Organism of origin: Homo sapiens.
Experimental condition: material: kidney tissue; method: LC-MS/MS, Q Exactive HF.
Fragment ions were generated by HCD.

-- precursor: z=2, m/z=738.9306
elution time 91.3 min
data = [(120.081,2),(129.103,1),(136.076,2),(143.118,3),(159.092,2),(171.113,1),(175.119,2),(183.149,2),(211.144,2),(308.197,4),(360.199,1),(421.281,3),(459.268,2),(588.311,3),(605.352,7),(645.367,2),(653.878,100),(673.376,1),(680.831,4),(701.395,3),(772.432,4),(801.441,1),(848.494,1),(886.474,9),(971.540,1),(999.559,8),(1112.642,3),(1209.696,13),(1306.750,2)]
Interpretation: GLPPILNALEVQGR
ID confidence: 0.99
PTMs: none | Formula: C66H113N19O19 | Theoretical neutral mass: 1475.8460 Da | Share of listed intensity explained: 92% | Protein: ATP synthase F(1) complex subunit beta, mitochondrial (ATP5F1B, P06576) | Residues: 78-91
Fragment ions:
y1 +R: 175.119
y3 +QG: 360.199
y4 +V: 459.268
y5 +E: 588.311
y6 +L: 701.395
y7 +A: 772.432
y8 +N: 886.474
y9 +L: 999.559
y10 +I: 1112.642
y11 +P: 1209.696
y11++: 605.352
y12 +P: 1306.750
y12++: 653.878
b2 +GL: 171.113
y12-NH3++: 645.367
a2: 143.118
int(LP-CO): 183.149
int(LP): 211.144
int(LPP): 308.197
int(LPPI): 421.281